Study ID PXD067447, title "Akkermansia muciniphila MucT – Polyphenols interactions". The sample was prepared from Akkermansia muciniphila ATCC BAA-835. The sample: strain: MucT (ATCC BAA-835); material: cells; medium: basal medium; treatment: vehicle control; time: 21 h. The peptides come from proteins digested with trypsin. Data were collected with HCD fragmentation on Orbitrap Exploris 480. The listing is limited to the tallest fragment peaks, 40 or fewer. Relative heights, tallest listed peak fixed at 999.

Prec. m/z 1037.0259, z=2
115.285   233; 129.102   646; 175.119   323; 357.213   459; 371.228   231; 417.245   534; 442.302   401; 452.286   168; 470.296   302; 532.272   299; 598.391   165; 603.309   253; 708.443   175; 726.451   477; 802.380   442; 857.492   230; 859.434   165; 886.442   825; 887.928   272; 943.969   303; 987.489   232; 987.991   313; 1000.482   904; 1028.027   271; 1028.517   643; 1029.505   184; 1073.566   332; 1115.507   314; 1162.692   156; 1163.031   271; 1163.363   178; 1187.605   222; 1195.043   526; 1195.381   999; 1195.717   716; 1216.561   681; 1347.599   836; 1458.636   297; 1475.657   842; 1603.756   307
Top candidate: VSLGLKQMTDNPWADIER (confidence 99%)
Molecular formula: C90H145N25O29S | Precursor error: +0.6 ppm | Cleavages seen: 14 of 17 | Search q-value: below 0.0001 | Protein match: 30S ribosomal protein S1 (Amuc_0247, B2UME1) | Residues: 249-266 | Residues the ladder does not order: L3-G4, P12-W13, I16-E17
Marked peaks: 1000.482 -> y8, 1475.657 -> y12, 1347.599 -> y11, 886.442 -> y7, 1216.561 -> y10, 1028.517 -> precursor-NH3²⁺, 417.245 -> y3, 726.451 -> b7, 357.213 -> b4, 802.380 -> y13²⁺, 442.302 -> a5, 1073.566 -> b10, 175.119 -> y1, 1115.507 -> y9, 987.991 -> y17²⁺ isotope, 1603.756 -> y13, 943.969 -> y16²⁺, 470.296 -> b5, 532.272 -> y4, 1458.636 -> y12-NH3, 1028.027 -> precursor-H2O²⁺, 603.309 -> y5, 987.489 -> y17²⁺, 371.228 -> SLGL internal, 857.492 -> b8, 1187.605 -> b11, 708.443 -> b7-H2O, 452.286 -> b5-H2O, 598.391 -> b6